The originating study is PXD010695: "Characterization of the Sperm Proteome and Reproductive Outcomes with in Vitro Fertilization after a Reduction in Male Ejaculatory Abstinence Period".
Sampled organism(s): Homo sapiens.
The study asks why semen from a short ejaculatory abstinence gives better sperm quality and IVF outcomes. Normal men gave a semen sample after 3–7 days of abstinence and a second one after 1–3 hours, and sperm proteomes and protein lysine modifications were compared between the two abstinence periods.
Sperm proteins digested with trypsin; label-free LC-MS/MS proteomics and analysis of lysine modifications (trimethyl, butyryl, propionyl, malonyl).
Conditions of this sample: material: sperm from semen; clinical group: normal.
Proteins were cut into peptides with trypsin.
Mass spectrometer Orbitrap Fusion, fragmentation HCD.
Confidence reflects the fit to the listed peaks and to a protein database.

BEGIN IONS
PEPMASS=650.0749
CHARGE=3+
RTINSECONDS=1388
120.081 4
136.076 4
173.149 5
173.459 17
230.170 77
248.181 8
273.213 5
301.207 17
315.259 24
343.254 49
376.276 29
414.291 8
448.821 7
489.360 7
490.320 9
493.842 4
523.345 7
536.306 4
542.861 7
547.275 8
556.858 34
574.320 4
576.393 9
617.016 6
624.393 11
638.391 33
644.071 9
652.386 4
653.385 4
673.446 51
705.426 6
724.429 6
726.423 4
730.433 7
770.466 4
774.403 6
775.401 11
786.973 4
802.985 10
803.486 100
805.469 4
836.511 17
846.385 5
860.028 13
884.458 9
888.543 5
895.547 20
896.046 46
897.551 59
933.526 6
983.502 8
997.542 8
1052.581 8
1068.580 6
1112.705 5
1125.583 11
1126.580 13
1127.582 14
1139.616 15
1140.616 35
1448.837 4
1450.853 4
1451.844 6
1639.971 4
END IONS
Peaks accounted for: 376.276 -> y1; 489.360 -> y2; 576.393 -> y3; 673.446 -> y4; 836.511 -> y5; 1052.581 -> y7; 705.426 -> y8²⁺; 803.486 -> y10²⁺; 343.254 -> b1; 448.821 -> b4²⁺; 1112.705 -> b6; 556.858 -> b6²⁺; 638.391 -> b7²⁺; 730.433 -> b9²⁺; 786.973 -> b10²⁺; 315.259 -> a1; 644.071 -> precursor-H2O³⁺; 770.466 -> internal PVK[TMT6plex]SE; 933.526 -> internal PVK[TMT6plex]SEY; 136.076 -> immonium Y; 230.170 -> whole tag
Ranking:
1. [TMT6plex]-LPVK[TMT6plex]SEYPSIK[TMT6plex]	high
Modified residues: a TMT 6/10/11-plex tag on the N-terminus, a TMT 6/10/11-plex tag on K4 and a TMT 6/10/11-plex tag on K11
Chemical formula: C83[13C]12H157N16[15N]3O23
Calculated monoisotopic mass: 1947.2013 Da
Precursor error: +0.8 ppm
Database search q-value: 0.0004
Observed mass: 1947.203 Da
Residues the ladder does not order: P2-V3, S5-E6